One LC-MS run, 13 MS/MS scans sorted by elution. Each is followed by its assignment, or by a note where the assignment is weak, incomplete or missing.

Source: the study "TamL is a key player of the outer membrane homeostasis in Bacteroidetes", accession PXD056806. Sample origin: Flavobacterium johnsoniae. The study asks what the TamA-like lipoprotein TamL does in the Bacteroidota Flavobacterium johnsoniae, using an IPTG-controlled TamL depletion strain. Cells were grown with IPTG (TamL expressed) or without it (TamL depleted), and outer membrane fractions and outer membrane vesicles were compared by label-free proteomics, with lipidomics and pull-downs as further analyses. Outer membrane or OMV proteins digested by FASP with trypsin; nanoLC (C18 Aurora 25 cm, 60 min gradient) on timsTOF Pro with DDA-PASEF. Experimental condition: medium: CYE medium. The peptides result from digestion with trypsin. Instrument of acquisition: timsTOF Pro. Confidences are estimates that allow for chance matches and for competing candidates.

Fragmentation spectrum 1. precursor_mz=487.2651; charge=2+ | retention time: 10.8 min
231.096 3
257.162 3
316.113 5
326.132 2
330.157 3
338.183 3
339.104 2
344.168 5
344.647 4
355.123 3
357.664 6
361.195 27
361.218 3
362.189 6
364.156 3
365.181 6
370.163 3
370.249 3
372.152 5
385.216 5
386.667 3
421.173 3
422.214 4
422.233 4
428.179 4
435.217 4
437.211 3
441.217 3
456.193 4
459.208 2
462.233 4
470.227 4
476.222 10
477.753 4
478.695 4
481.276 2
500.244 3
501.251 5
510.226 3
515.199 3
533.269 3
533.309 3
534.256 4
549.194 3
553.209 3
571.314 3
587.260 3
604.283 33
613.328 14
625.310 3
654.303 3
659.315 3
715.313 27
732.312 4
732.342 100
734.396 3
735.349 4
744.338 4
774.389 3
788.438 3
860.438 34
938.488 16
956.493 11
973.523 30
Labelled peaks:
361.20	y2+
476.22	y3+
604.28	y4+
732.34	y5+
860.44	y6+
370.25	b3+
613.33	b5+
344.17	y2-NH3+
587.26	y4-NH3+
715.31	y5-NH3+
357.66	y5-H2O++
422.21	y6-NH3++
481.28	b4-NH3+
973.52	parent+
257.16	int KQ
372.15	int QQD
385.22	int KQQ
500.24	int KQQD
Proposed peptide: LKQQDWR - 99%
Precursor mass error: +1.6 ppm
Neutral mass: 972.516 Da

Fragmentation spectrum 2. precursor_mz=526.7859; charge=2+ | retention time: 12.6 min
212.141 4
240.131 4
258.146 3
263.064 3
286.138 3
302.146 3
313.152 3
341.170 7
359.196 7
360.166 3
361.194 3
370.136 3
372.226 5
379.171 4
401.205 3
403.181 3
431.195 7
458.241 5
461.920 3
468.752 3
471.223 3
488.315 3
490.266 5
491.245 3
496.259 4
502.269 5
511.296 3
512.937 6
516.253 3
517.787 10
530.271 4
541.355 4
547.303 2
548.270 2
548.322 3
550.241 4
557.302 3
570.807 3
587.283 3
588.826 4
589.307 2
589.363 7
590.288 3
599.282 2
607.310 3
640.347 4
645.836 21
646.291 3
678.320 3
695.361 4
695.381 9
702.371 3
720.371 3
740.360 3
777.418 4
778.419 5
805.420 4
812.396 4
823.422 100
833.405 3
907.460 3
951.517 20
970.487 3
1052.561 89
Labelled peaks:
823.42	y7+
951.52	y8+
359.20	b3+
607.31	b5+
777.42	b7+
258.15	y2-H2O+
212.14	b2-H2O+
590.29	b5-NH3+
517.79	parent-H2O++
1052.56	parent+
401.21	int TAVE
Proposed peptide: TKEFTAVEK - 99%
Precursor mass error: +2.2 ppm
Protein: ASCH domain-containing protein (Fjoh_3659, A5FDQ4)
Protein positions: 69-77
Neutral mass: 1051.557 Da

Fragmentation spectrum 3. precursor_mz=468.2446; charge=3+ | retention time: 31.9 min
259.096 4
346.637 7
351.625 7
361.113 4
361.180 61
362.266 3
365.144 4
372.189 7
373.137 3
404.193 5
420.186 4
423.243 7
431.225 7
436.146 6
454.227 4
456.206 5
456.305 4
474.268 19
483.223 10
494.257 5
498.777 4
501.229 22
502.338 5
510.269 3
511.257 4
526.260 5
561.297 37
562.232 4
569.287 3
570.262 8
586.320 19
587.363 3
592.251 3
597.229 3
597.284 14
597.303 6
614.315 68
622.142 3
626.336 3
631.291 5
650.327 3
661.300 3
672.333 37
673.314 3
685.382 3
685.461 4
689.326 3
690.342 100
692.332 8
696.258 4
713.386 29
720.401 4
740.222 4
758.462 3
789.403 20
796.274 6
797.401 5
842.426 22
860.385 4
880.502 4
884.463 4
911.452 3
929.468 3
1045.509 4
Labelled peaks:
361.18	y3+
474.27	y4+
561.30	y5+
690.34	y6+
789.40	y7+
372.19	b3+
501.23	b4+
614.32	b5+
713.39	b6+
842.43	b7+
929.47	b8+
672.33	y6-H2O+
673.31	y6-NH3+
483.22	b4-H2O+
597.28	b5-NH3+
911.45	b8-H2O+
586.32	a5+
373.14	int NEE
Proposed peptide: KNEEIVESLGER - 99%
Precursor mass error: +1.4 ppm
Protein: DNA-directed RNA polymerase subunit beta' (rpoC, A5FIJ4)
Protein positions: 842-853
Neutral mass: 1401.712 Da

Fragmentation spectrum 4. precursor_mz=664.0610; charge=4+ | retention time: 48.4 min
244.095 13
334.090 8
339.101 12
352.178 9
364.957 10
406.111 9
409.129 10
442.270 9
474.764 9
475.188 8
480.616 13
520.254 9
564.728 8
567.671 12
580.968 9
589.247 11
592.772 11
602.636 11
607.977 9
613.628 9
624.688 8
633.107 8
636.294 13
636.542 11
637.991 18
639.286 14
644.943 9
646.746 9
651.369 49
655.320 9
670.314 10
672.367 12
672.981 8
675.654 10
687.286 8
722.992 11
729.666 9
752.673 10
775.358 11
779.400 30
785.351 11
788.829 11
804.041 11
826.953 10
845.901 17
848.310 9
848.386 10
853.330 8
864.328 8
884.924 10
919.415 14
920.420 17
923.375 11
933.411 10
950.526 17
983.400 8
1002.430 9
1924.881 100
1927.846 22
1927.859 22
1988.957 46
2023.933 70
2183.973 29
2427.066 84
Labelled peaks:
651.37	y5+
950.53	y8+
655.32	y11++
845.90	y14++
919.42	y15++
1924.88	y16+
2023.93	y17+
2183.97	y18+
2427.07	y21+
244.10	int GDA
Proposed peptide: LLGDAC[Carbamidomethyl]VSFDEHC[Carbamidomethyl]AQGIEPNHKR - 90%
Precursor mass error: -0.9 ppm
Protein: Fumarate hydratase class II (fumC, A0A1J7CDX7)
Protein positions: 376-398
Neutral mass: 2652.215 Da

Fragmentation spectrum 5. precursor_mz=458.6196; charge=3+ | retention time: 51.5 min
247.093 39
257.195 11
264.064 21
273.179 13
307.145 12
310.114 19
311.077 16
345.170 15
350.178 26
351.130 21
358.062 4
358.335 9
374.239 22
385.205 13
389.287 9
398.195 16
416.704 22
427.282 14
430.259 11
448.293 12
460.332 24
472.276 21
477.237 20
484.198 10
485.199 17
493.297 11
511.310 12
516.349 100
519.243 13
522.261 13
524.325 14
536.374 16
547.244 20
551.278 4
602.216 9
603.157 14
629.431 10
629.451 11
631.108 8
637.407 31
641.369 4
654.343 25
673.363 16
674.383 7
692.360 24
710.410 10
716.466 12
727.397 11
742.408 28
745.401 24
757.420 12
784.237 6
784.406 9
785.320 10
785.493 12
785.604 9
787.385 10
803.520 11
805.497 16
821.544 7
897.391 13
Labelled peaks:
516.35	y5+
629.43	y6+
716.47	y7+
345.17	b3+
745.40	b7+
257.20	y2-H2O+
785.49	y8-H2O+
727.40	b7-H2O+
Proposed peptide: TKDILSSLGAIKK - 90%
Precursor mass error: +5.8 ppm
Protein: Coenzyme A biosynthesis bifunctional protein CoaBC (coaBC, A0A1M5MB03)
Protein positions: 308-320
Neutral mass: 1372.837 Da

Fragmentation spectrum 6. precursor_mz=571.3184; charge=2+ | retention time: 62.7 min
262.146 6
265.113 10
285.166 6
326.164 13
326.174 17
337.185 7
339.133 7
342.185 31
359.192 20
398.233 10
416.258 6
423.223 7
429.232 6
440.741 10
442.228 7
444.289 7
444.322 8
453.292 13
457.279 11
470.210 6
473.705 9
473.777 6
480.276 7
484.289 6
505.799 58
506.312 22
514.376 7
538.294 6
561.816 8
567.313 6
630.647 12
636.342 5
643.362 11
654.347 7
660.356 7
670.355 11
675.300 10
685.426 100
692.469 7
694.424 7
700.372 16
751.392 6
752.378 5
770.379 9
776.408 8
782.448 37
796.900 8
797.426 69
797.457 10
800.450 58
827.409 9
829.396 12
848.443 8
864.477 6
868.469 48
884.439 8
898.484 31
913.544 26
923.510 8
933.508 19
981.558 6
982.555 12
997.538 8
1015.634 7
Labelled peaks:
444.32	y4+
685.43	y7+
800.45	y8+
913.54	y9+
457.28	y9++
505.80	y10++
342.19	b3+
782.45	y8-H2O+
326.17	int PID
423.22	int PIDP
Proposed peptide: MPIDPGSIALK - 99%
Precursor mass error: +0.8 ppm
Neutral mass: 1140.622 Da
Looks chimeric with: TGLSITSLYGK (2+), giving b4+ 359.19, y5+ 567.31, b7+ 660.36, y9+ 981.56

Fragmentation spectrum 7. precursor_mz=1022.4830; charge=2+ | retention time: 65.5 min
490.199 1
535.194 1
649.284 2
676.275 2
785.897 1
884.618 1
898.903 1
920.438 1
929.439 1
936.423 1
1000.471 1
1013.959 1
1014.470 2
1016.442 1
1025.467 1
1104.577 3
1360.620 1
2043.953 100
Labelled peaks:
1104.58	y9+
929.44	y15++
676.28	b5+
920.44	y15-H2O++
1013.96	parent-NH3++
2043.95	parent+
1014.47	parent-NH3++ iso1
Proposed peptide: WESC[Carbamidomethyl]IYTPEAERDFLK - 60%
Neutral mass: 2042.951 Da

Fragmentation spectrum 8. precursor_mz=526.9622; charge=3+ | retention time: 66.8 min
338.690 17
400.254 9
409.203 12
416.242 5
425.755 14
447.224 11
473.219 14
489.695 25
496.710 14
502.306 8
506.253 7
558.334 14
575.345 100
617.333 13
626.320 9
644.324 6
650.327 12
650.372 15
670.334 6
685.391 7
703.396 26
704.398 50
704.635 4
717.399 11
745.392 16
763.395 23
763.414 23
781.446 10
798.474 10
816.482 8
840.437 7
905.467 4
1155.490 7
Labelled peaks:
575.35	y5+
703.40	y6+
816.48	y7+
400.25	b4+
338.69	b6++
763.40	b7+
685.39	y6-H2O+
798.47	y7-H2O+
745.39	b7-H2O+
447.22	int GLEF
Proposed peptide: TKGLEFSLQSDIIK - 90%
Precursor mass error: -1.1 ppm
Protein: Iron complex outermembrane recepter protein (SAMN05444388_101540, A0A1M5GRV9)
Protein positions: 732-745
Neutral mass: 1577.865 Da

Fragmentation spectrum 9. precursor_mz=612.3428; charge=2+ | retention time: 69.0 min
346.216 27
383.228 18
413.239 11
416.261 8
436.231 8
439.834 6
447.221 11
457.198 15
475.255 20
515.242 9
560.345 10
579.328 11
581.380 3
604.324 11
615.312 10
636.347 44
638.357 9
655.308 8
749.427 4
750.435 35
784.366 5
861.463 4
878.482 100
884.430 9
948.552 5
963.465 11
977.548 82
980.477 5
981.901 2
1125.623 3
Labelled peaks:
416.26	y3+
579.33	y4+
636.35	y5+
749.43	y6+
878.48	y7+
977.55	y8+
346.22	b3+
475.26	b4+
861.46	y7-NH3+
Proposed peptide: VFVELGYLQR - 99%
Precursor mass error: +0.0 ppm
Neutral mass: 1222.671 Da

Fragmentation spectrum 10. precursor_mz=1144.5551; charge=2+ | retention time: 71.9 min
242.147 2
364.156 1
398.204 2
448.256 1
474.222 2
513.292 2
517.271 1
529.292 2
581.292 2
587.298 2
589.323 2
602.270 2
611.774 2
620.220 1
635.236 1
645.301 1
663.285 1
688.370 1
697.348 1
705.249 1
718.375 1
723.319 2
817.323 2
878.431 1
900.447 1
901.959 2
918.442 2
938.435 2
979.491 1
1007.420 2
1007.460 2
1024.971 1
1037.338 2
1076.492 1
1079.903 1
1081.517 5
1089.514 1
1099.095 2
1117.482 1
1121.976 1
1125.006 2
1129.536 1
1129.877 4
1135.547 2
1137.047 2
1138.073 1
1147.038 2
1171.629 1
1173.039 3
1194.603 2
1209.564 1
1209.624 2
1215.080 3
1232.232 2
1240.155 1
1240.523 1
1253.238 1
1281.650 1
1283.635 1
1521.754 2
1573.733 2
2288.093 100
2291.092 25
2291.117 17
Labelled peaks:
589.32	y6+
718.38	y7+
918.44	y9+
1081.52	y10+
1194.60	y11+
1281.65	y12+
1573.73	y14+
242.15	b2+
529.29	b5+
878.43	b8+
1007.46	b9+
900.45	y9-H2O+
398.20	b4-H2O+
697.35	b7-H2O+
1076.49	b10-H2O+
1135.55	parent-H2O++
2288.09	parent+
Proposed peptide: IQSSIDAYESLYEAESVNAAK - 90%
Precursor mass error: +4.4 ppm
Protein: Outer membrane protein TolC (SAMN05444388_102476, A0A1M5JCZ8)
Protein positions: 116-136
Neutral mass: 2287.096 Da

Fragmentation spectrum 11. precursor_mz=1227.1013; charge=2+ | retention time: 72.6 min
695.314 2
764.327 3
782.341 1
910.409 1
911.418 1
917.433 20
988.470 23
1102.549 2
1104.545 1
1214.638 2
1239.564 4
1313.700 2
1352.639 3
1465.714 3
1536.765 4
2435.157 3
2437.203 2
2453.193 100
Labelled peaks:
917.43	y8+
988.47	y9+
1214.64	y11+
1313.70	y12+
695.31	b6+
782.34	b7+
910.41	b9+
1239.56	b12+
1352.64	b13+
1465.71	b14+
1536.77	b15+
764.33	b7-H2O+
2453.19	parent+
911.42	b9+ iso1
Proposed peptide: FTNFNASGATEVLLAPNDSEVTR - 90%
Precursor mass error: +0.4 ppm
Protein: Iron complex outermembrane recepter protein (SAMN05444388_105210, A0A1M5P2F0)
Protein positions: 672-694
Neutral mass: 2452.188 Da

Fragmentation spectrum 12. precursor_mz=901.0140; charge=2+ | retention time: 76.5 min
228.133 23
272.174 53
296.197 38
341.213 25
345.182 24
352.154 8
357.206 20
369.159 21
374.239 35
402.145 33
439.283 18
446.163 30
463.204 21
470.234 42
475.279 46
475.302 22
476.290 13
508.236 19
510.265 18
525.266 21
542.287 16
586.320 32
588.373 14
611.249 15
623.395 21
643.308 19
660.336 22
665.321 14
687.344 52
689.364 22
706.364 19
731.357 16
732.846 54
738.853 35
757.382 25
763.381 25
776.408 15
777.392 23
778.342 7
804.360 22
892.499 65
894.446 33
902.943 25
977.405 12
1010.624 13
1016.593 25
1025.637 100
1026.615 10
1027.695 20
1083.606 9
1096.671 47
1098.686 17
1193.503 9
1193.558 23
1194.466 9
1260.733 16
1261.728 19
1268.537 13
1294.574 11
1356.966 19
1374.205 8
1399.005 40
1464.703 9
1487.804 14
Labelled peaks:
374.24	y3+
475.28	y4+
588.37	y5+
1025.64	y9+
1096.67	y10+
1487.80	y13+
542.29	b5+
776.41	b7+
296.20	b3-H2O+
525.27	b5-NH3+
687.34	b6-H2O+
892.50	parent-NH3++
Proposed peptide: ISLNNYAPQVLITNLK - 90%
Precursor mass error: -0.6 ppm
Protein: histidine kinase (SAMN05444388_11269, A0A1M5TWZ3)
Protein positions: 698-713
Neutral mass: 1800.013 Da

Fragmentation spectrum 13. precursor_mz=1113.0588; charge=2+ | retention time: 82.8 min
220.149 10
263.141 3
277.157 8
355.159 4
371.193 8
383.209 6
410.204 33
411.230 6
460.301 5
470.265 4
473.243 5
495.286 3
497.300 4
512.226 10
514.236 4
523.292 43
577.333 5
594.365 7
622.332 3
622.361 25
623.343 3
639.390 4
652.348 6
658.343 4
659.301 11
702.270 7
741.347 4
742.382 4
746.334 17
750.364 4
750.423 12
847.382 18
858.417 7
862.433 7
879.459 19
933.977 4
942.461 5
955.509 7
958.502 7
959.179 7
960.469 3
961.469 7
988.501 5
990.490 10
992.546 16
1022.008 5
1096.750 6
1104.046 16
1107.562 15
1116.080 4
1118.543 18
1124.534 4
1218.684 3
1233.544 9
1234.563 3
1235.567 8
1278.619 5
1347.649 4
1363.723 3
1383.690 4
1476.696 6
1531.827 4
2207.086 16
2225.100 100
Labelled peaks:
512.23	y4+
659.30	y5+
746.33	y6+
847.38	y7+
960.47	y8+
1118.54	y10+
1233.54	y11+
410.20	b3+
523.29	b4+
622.36	b5+
750.42	b6+
879.46	b7+
992.55	b8+
1107.56	b9+
942.46	y8-H2O+
862.43	b7-NH3+
594.37	a5+
1104.05	parent-H2O++
2225.10	parent+
371.19	int QEL
Proposed peptide: FVYLVQELDGTLTSFSYDK - 99%
Precursor mass error: +4.1 ppm
Protein: 6-phosphogluconolactonase (SAMN05444388_105195, A0A1M5P155)
Protein positions: 228-246
Neutral mass: 2224.103 Da